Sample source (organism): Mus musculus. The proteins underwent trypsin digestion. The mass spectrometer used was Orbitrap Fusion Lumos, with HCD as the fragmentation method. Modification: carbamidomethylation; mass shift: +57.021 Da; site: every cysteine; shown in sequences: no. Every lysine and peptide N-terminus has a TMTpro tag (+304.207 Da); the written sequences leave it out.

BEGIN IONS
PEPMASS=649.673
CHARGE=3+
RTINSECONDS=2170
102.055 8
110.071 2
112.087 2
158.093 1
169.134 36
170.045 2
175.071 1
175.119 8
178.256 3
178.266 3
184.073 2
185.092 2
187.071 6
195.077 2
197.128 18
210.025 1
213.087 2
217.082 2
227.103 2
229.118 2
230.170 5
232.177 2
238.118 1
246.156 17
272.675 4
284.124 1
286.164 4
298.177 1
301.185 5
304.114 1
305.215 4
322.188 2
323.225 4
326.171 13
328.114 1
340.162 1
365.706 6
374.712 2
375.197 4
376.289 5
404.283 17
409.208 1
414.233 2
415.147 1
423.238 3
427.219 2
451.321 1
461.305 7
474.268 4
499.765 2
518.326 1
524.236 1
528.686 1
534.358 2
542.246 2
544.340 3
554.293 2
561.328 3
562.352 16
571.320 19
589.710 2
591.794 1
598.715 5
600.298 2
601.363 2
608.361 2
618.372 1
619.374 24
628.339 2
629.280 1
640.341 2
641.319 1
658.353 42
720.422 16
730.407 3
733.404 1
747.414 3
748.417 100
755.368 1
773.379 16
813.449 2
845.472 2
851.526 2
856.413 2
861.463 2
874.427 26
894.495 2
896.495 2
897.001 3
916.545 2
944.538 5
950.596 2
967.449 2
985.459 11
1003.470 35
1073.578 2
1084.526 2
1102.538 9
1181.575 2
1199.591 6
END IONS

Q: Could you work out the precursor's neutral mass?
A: That works out to 1945.997 Da: (m/z − 1.00728) × 3.

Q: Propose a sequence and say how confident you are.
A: VGTGEPVETDSPVEAR (99%)

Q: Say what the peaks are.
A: 102.06 is imm. E, 112.09 is imm. R-17, 158.09 is y_1-17, 169.13 is int(PV-28), 175.12 is y_1, 185.09 is int(SP), 187.07 is int(GE), 197.13 is int(PV), 217.08 is int(TD), 227.10 is int(EP), 229.12 is int(VE), 246.16 is y_2, 284.12 is int(GEP), 286.16 is y_5^2, 304.11 is int(TDS), 305.22 is whole tag, 326.17 is int(EPV), 375.20 is y_3, 376.29 is a_1, 404.28 is b_1, 427.22 is int(PVET), 461.31 is b_2, 474.27 is y_4, 534.36 is a_3, 542.25 is int(PVETD), 544.34 is b_3-18, 554.29 is y_5-17, 562.35 is b_3, 571.32 is y_5, 600.30 is y_11^2, 601.36 is b_4-18, 619.37 is b_4, 629.28 is int(PVETDS), 640.34 is y_6-18, 641.32 is y_6-17, 658.35 is y_6, 720.42 is a_5, 730.41 is b_5-18, 748.42 is b_5, 755.37 is y_7-18, 773.38 is y_7, 845.47 is b_6, 856.41 is y_8-18, 874.43 is y_8, 916.55 is a_7, 944.54 is b_7, 985.46 is y_9-18, 1003.47 is y_9, 1073.58 is b_8, 1084.53 is y_10-18, 1102.54 is y_10, 1181.58 is y_11-18, 1199.59 is y_11

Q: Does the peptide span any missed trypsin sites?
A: Zero.